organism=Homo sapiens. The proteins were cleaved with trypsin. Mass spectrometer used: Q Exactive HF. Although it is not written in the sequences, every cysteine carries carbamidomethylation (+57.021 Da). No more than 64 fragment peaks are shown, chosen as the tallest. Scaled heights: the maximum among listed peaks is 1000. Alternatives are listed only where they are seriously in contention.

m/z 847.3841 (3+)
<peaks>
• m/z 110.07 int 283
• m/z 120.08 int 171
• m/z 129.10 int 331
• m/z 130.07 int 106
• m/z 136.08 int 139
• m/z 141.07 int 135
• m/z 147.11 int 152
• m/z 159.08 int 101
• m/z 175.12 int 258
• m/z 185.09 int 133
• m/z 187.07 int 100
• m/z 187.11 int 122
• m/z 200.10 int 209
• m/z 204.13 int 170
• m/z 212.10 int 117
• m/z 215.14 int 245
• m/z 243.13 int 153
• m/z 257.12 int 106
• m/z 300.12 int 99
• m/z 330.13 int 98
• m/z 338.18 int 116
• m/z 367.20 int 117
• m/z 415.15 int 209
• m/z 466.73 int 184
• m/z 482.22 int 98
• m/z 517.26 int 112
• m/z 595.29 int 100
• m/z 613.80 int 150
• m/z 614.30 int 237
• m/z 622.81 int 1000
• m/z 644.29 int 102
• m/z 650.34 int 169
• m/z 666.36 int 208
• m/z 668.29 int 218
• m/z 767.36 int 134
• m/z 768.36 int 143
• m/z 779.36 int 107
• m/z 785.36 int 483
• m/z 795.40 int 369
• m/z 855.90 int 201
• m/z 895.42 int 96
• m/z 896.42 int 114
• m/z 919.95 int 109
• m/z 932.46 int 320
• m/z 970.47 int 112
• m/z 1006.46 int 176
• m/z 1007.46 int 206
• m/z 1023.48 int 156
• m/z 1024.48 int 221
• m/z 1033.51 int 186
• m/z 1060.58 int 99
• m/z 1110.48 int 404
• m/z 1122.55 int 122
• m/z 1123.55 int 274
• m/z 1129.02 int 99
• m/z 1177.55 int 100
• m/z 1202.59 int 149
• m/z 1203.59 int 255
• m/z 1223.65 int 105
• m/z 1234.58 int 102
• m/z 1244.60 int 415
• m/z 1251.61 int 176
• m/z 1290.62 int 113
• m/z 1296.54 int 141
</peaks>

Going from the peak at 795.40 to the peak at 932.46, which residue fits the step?
A gap of 137.06 fits histidine (H), residue mass 137.06.

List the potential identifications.
ADPSDDTKGFFDPNTHENLTYR 0.99

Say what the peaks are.
110.07 [imm. H]; 120.08 [imm. F]; 136.08 [imm. Y]; 159.08 [a2+]; 175.12 [y1+]; 185.09 [internal PS]; 187.07 [b2+]; 212.10 [internal PN]; 215.14 [internal LT]; 300.12 [internal DPS]; 338.18 [y2+]; 415.15 [internal DPSD]; 466.73 [y7++]; 517.26 [y8++]; 613.80 [y10-H2O++]; 614.30 [y10-NH3++]; 622.81 [y10++]; 644.29 [internal PSDDTK]; 666.36 [y5+]; 785.36 [y20+++]; 795.40 [y6+]; 855.90 [y14++]; 919.95 [y15++]; 932.46 [y7+]; 970.47 [y16++]; 1033.51 [y8+]; 1129.02 [y19++]; 1177.55 [y20++]; 1244.60 [y10+]; 1296.54 [b12+]